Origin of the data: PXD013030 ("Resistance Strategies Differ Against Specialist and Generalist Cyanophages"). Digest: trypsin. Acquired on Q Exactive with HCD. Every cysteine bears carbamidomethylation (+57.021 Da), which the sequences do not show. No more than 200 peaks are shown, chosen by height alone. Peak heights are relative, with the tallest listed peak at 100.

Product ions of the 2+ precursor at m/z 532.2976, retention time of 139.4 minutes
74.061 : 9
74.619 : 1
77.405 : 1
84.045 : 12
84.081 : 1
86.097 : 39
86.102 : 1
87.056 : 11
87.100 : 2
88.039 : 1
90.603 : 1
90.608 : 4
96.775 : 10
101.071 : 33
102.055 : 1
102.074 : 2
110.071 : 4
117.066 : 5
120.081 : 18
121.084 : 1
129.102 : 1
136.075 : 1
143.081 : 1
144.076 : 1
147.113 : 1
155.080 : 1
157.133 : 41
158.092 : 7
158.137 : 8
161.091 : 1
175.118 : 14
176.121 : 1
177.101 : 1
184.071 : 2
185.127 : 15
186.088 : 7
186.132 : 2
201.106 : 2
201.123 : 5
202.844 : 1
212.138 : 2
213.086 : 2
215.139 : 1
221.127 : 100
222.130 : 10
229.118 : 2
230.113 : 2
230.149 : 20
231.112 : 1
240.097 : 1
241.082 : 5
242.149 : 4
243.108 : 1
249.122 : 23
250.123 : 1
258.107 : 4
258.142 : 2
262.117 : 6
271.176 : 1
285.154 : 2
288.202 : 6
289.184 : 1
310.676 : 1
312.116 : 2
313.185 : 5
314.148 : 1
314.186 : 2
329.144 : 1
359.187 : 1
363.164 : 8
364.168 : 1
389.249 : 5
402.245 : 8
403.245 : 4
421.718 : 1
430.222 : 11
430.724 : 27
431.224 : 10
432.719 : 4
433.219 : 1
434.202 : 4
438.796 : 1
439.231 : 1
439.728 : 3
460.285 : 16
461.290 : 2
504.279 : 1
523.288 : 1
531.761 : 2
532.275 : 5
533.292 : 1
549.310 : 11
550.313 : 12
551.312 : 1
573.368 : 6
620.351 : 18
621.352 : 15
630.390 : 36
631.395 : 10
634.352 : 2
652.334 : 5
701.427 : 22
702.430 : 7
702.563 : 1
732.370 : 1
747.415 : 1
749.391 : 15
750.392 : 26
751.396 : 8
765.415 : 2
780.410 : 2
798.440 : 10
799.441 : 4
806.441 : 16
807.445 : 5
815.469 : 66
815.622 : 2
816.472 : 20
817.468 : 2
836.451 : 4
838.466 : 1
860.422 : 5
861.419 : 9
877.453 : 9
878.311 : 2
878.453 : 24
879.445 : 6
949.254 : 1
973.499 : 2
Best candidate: TFNAGLATLR
Confidence in the match: secure
Other contenders: none found
Monoisotopic mass: 1062.5822 Da | Mass error: -1.5 ppm | Share of listed intensity explained: 49% | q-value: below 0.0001
Peaks accounted for: 175.118 y1+, 288.202 y2+, 389.249 y3+, 460.285 y4+, 573.368 y5+, 630.390 y6+, 701.427 y7+, 815.469 y8+, 249.122 b2+, 363.164 b3+, 434.202 b4+, 158.092 y1-NH3+, 271.176 y2-NH3+, 798.440 y8-NH3+, 231.112 b2-H2O+, 74.061 a1+, 221.127 a2+, 523.288 p-H2O++, 186.088 int NA, 215.139 int TL, 242.149 int AGL, 243.108 int NAG, 262.117 int FN, 86.097 Imm-L/I, 87.056 Imm-N, 120.081 Imm-F, 87.100 Imm-L/I isotope, 121.084 Imm-F isotope, 176.121 y1+ isotope, 222.130 a2+ isotope, 250.123 b2+ isotope, 364.168 b3+ isotope, 461.290 y4+ isotope, 631.395 y6+ isotope, 702.430 y7+ isotope, 799.441 y8-NH3+ isotope, 816.472 y8+ isotope
Looks chimeric with: ALQEAFNLR [z=2] - 185.127 b2+, 313.185 b3+, 402.245 y3+, 549.310 y4+, 620.351 y5+, 749.391 y6+, 877.453 y7+